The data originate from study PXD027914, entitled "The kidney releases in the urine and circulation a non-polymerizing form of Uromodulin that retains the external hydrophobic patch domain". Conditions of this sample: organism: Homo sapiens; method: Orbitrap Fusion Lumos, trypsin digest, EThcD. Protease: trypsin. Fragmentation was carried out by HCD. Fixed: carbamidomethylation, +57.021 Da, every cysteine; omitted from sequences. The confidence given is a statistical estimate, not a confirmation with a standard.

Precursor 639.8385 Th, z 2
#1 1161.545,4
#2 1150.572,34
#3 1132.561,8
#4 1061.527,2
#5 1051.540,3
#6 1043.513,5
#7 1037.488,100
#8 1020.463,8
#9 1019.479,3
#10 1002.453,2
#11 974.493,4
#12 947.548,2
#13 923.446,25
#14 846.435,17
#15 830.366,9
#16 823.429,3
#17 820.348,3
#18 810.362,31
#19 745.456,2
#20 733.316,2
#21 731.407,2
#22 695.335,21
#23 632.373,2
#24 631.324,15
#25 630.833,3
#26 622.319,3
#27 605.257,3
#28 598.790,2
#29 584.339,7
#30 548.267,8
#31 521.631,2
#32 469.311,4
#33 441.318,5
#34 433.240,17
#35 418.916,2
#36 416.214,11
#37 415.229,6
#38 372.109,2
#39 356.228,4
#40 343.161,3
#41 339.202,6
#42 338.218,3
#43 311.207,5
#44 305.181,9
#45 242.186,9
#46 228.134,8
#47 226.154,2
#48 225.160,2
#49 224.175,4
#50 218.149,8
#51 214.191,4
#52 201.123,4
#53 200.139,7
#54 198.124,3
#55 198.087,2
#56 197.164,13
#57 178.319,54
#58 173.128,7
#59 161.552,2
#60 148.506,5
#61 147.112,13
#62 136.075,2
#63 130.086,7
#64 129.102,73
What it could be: {"KINLDFDQSAK": "99%"}
Modified residues: none | Calculated mass: 1277.6616 Da | Mass error: +0.7 ppm | Bond coverage: 10 of 10 | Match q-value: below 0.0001
Peak labels:
147.112 → y1
218.149 → y2
305.181 → y3
433.240 → y4
548.267 → y5
695.335 → y6
810.362 → y7
923.446 → y8
1037.488 → y9
1150.572 → y10
242.186 → b2
356.228 → b3
469.311 → b4
584.339 → b5
731.407 → b6
846.435 → b7
974.493 → b8
1061.527 → b9
1132.561 → b10
129.102 → y1-H2O
130.086 → y1-NH3
200.139 → y2-H2O
201.123 → y2-NH3
415.229 → y4-H2O
416.214 → y4-NH3
1019.479 → y9-H2O
1020.463 → y9-NH3
224.175 → b2-H2O
225.160 → b2-NH3
338.218 → b3-H2O
339.202 → b3-NH3
1043.513 → b9-H2O
214.191 → a2
441.318 → a4
630.833 → precursor-H2O++
631.324 → precursor-NH3++
228.134 → internal IN
343.161 → internal NLD